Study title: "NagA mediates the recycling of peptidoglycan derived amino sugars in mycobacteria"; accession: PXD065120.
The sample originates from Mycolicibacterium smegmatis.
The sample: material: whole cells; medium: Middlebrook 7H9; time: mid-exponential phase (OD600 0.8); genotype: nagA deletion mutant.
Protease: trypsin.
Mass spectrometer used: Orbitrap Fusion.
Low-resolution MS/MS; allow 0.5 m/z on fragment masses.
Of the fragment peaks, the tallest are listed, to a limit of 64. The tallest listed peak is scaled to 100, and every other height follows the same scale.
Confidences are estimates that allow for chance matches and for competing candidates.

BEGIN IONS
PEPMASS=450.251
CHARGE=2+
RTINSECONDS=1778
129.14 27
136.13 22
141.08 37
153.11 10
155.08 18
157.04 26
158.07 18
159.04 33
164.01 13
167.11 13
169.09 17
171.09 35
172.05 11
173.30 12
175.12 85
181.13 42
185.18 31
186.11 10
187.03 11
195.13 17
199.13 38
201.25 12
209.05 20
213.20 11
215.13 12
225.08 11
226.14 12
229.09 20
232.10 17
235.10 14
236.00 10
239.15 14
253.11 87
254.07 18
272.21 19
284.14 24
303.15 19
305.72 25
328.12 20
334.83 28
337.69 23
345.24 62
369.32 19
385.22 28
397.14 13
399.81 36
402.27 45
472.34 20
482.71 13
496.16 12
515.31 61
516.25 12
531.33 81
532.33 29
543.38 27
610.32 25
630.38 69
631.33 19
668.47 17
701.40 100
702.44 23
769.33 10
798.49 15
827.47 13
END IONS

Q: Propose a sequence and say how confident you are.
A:
1) TPADIVGAR - 99%

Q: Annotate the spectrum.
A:
175.12 y1
303.15 y3
402.27 y4
515.31 y5
630.38 y6
701.40 y7
798.49 y8
399.81 y8^2
199.13 b2
385.22 b4
181.13 b2-H2O
171.09 a2
516.25 y5 isotope
631.33 y6 isotope
702.44 y7 isotope